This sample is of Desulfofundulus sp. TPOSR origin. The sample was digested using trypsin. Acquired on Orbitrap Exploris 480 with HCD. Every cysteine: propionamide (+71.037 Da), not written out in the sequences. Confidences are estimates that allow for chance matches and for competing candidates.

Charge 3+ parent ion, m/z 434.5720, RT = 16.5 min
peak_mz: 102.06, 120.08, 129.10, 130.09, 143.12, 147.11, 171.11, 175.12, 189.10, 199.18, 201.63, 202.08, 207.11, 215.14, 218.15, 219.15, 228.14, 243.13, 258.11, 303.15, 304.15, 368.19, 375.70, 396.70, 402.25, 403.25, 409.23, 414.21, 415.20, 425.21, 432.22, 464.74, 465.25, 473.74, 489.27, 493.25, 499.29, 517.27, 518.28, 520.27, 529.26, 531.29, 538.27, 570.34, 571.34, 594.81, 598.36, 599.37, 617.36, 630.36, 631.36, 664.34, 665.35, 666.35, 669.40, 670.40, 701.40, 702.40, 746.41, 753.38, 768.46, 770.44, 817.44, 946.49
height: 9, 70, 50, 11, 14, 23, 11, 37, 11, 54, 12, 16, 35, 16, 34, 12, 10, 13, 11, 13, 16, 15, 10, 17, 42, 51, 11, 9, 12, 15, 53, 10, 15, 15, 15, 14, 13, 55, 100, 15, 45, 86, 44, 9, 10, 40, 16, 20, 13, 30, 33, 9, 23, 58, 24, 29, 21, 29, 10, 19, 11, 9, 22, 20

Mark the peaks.
147.11	y1 +K
218.15	y2 +A
489.27	y5 +AAE
617.36	y6 +K
746.41	y7 +E
817.44	y8 +A
409.23	y8^2
946.49	y9 +E
473.74	y9^2
538.27	y10^2 +E
594.81	y11^2 +I
129.10	y1-H2O
130.09	y1-NH3
464.74	y9-H2O^2
529.26	y10-H2O^2
199.18	a2
102.06	imm E

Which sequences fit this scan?
IIEEAEKAAEAK (0.99)
Likely also present: LKDAAVAVVQER/3 at m/z 433.59, with y1 175.12, y3 432.22, b5 499.29, y4 531.29, b6 598.36, y5 630.36, b7 669.40, y6 701.40